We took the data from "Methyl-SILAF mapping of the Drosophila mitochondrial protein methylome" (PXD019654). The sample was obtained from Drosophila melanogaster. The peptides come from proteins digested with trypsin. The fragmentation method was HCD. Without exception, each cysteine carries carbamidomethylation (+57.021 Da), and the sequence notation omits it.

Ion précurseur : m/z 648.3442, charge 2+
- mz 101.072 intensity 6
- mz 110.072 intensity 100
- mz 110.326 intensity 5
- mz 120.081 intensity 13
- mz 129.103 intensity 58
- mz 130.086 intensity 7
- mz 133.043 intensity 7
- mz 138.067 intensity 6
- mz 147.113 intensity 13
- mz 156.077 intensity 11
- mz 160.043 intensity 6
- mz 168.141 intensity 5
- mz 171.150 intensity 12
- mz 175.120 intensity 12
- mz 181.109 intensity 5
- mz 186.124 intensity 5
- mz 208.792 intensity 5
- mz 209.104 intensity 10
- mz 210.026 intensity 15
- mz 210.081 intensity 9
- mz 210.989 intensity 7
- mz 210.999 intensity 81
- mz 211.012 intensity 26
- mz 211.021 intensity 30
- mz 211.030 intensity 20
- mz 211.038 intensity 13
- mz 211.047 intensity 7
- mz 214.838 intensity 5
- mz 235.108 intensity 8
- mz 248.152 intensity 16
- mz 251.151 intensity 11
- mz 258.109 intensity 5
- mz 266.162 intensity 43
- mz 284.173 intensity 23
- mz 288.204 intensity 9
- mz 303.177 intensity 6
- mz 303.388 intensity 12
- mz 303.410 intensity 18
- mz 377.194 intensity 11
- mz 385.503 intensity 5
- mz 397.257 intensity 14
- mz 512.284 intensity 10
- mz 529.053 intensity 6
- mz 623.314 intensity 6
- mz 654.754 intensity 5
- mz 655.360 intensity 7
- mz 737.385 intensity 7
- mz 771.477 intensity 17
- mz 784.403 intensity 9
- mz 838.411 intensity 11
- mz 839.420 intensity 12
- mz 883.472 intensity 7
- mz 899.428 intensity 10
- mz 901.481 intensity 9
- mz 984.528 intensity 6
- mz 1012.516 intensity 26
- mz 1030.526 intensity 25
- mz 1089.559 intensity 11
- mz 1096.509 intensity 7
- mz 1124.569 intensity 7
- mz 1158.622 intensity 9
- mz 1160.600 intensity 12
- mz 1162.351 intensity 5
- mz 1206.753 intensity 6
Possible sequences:
- HKEFLEN[+0.9840]LHK	99%
Elemental formula: C59H90N16O17; Bonds covered: 8 of 9; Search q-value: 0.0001; Source protein: ATP synthase F1 subunit epsilon (BcDNA:RE33866, Q0E8X8); Position in protein: 98-107; Observed mass: 1294.674 Da
Peaks accounted for: {"110.072": "immonium H", "120.081": "immonium F", "129.103": "y1-H2O", "130.086": "y1-NH3", "147.113": "y1", "248.152": "b2-H2O", "266.162": "b2", "284.173": "y2", "377.194": "b3-H2O", "397.257": "y3", "512.284": "y4", "623.314": "y5-H2O", "655.360": "b5", "737.385": "y6-NH3", "784.403": "b6", "883.472": "y7-H2O", "899.428": "b7", "901.481": "y7", "1012.516": "b8", "1030.526": "y8", "1158.622": "y9"}